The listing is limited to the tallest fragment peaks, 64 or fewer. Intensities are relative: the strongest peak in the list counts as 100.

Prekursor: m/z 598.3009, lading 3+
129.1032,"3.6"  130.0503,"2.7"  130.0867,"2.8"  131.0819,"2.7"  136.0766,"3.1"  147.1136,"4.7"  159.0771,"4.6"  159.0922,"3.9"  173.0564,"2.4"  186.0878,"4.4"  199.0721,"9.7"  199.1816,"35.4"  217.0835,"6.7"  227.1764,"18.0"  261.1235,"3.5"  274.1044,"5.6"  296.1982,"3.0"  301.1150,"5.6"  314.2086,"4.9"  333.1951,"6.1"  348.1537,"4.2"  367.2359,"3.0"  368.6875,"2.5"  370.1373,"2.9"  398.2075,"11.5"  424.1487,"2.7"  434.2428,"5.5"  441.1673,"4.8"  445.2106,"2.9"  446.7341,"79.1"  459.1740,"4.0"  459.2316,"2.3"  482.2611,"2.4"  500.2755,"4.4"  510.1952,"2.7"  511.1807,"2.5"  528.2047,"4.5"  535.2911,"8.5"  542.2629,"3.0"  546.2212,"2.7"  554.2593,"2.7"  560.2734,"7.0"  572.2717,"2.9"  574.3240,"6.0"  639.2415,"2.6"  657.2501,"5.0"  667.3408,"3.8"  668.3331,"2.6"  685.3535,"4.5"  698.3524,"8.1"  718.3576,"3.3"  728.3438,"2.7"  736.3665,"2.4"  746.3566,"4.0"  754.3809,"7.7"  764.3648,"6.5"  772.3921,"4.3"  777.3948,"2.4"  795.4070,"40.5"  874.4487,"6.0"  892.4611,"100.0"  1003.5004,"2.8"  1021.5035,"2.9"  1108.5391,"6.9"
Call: LLSADGQSEPPYTTWK (99%)
Molecular formula: C81H121N19O27
Cleavages seen: 12 of 15
Source protein: Nocturnin (NOCT, Q9UK39)
Taxon: Homo sapiens
Residues the ladder does not order: A4-D5, G6-Q7
Peak annotations: 129.1032 y1-H2O, 130.0867 y1-NH3, 131.0819 internal-SA-CO, 136.0766 Y immonium, 147.1136 y1, 159.0771 internal-SA, 159.0922 W immonium, 173.0564 internal-DG, 186.0878 internal-GQ, 199.0721 internal-SE-H2O, 199.1816 a2, 217.0835 internal-SE, 227.1764 b2, 261.1235 internal-PY, 274.1044 internal-SAD, 296.1982 b3-H2O, 301.1150 internal-DGQ, 314.2086 b3, 333.1951 y2, 367.2359 b4-H2O, 398.2075 y6^2+, 434.2428 y3, 446.7341 y7^2+, 482.2611 b5-H2O, 500.2755 b5, 535.2911 y4, 560.2734 internal-PPYTT, 667.3408 b7-H2O, 668.3331 b7-NH3, 685.3535 b7, 698.3524 y5, 746.3566 internal-PPYTTW, 754.3809 b8-H2O, 772.3921 b8, 777.3948 y6-H2O, 795.4070 y6, 874.4487 y7-H2O, 892.4611 y7, 1003.5004 y8-H2O, 1021.5035 y8, 1108.5391 y9

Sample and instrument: Taxonomy: Homo sapiens. The proteins had been digested by trypsin. Peptides were fragmented with HCD.